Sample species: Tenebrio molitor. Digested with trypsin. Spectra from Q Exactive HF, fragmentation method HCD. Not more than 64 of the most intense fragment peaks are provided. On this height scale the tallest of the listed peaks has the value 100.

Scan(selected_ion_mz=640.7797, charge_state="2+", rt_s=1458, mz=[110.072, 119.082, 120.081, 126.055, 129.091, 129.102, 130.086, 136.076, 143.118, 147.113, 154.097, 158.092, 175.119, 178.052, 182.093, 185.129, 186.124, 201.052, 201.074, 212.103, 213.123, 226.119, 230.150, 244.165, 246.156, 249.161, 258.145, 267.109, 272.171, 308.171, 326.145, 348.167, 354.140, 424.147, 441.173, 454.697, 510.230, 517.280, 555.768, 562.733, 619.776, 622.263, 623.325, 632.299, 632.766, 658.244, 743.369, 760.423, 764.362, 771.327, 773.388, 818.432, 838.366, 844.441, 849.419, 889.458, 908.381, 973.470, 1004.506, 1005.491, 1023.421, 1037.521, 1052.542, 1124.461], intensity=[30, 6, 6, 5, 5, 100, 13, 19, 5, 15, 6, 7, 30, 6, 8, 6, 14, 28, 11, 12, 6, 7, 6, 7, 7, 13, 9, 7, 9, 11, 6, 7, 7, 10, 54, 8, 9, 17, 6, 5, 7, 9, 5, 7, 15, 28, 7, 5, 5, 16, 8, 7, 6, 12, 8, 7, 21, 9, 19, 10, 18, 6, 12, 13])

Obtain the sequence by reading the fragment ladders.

Precursor at m/z 640.7797 and 2+, hence neutral mass 1279.545 Da.

y series read C-terminus first; origin at water plus a proton (19.018):
y1 175.119: +156.101 = R
y(n) 658.244: +483.125 = a gap (residues unknown)
y(n) 771.327: +113.083 = L/I
y(n) 908.381: +137.054 = H
y(n) 1023.421: +115.040 = D
y(n) 1124.461: +101.040 = T
How far from the last y ion to MH+? 156.09 = V with the terminal +57.02

The b-ion series, read from the N-terminus, with a start of 1.007 (one proton):
b2 258.145: +257.138 = a mass that would fit E + K, or R + T
b4 510.230: +252.085 = a mass that would fit D + H

Together the steps give (cam)-VTDHL[483.125 Da]R, with each open stretch written as its mass. Mass does not tell L from I, so L stands for either.

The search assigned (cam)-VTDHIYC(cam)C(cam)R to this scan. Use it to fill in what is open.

Gap 483.125 -> YC(cam)C(cam) (483.125)
The whole peptide comes to 1279.544 Da, against 1279.545 measured.

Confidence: probable
Peak assignments:
| m/z | ion |
|---|---|
| 110.072 | imm H |
| 129.102 | a1 |
| 136.076 | imm Y |
| 158.092 | y1-NH3 |
| 175.119 | y1 |
| 230.150 | a2 |
| 258.145 | b2 |
| 354.140 | int(TDH) |
| 454.697 | y6++ |
| 510.230 | b4 |
| 562.733 | y8++ |
| 658.244 | y4 |
| 771.327 | y5 |
| 908.381 | y6 |
| 1023.421 | y7 |
| 1124.461 | y8 |